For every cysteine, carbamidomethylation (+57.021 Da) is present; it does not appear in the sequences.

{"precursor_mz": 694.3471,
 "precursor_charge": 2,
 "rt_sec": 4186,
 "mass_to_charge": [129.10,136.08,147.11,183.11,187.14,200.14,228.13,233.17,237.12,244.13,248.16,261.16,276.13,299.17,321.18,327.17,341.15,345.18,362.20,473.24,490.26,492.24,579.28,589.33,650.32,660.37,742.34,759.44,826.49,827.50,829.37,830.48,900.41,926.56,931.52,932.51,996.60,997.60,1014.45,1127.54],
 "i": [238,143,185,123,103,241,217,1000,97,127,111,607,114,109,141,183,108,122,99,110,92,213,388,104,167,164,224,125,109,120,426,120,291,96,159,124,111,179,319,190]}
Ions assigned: {"233.17": "a2", "261.16": "b2", "829.37": "y8", "579.28": "y6", "1014.45": "y10", "900.41": "y9", "200.14": "int(LN-CO)", "129.10": "y1-H2O", "742.34": "y7", "228.13": "int(LN)", "492.24": "y5", "1127.54": "y11", "147.11": "y1", "136.08": "imm(Y)", "321.18": "y3", "299.17": "int(LNA)"}
Hits:
  FLLNASYSGNSSK: near certain, 99%
Modifications: none
Formula: C61H94N16O21
Calculated mass: 1386.6779 Da
Cleavages seen: 9 of 12
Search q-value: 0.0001
Precursor neutral mass: 1386.680 Da
Order not shown by the fragments: F1-L2, G9-N10

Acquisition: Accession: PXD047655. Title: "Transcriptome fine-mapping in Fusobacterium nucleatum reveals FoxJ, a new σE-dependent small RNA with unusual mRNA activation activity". The origin of the sample is Fusobacterium nucleatum subsp. nucleatum ATCC 23726. Experimental condition: strain: ATCC 23726; material: cells; genome: NZ_CP028109.1. Enzymatic digestion was performed using trypsin. MS instrument: Orbitrap Fusion | fragmentation: HCD.